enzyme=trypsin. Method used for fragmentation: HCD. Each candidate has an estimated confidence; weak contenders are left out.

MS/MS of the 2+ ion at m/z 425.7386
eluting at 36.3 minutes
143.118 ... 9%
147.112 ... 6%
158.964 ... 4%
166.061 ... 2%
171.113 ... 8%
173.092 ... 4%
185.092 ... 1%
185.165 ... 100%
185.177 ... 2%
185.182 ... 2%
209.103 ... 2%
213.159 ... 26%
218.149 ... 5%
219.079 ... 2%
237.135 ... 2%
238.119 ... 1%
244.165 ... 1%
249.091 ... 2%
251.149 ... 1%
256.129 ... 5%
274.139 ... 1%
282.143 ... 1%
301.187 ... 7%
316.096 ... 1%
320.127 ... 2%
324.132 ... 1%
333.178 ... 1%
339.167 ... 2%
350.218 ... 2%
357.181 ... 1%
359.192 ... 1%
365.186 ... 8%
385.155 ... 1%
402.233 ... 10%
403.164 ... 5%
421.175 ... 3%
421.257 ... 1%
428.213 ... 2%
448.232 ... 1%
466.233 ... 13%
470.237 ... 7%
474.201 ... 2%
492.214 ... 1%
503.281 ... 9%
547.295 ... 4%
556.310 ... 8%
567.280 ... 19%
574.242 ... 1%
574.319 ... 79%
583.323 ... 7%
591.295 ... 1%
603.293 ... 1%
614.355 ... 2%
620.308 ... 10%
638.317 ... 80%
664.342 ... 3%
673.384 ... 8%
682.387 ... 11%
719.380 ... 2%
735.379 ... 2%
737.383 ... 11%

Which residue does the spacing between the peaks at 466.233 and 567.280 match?
Observed 101.047, residue mass 101.048, matched to threonine (T).

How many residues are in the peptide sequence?
The peptide is 8 residues long.

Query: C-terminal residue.
The residue is lysine (K).

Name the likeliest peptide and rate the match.
LVATTM(+15.99)AK (99%)

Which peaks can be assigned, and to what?
y1 147.11
y2 218.15
y3 365.19
y4 466.23
y5 567.28
y6 638.32
y7 737.38
b2 213.16
y3-CH4SO 301.19
y4-CH4SO 402.23
y5-CH4SO 503.28
y6-CH4SO 574.32
y6-H2O 620.31
y7-CH4SO 673.38
y7-H2O 719.38
a2 185.17
int. VA-CO 143.12
int. VA 171.11
int. AT 173.09
int. M(+15.99)A 219.08
int. TM(+15.99) 249.09
int. ATT-H2O 256.13
int. ATT 274.14
int. TM(+15.99)A 320.13
int. ATTM(+15.99) 421.18

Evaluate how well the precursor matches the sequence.
theoretical_mz=425.7388; error=-0.4 ppm.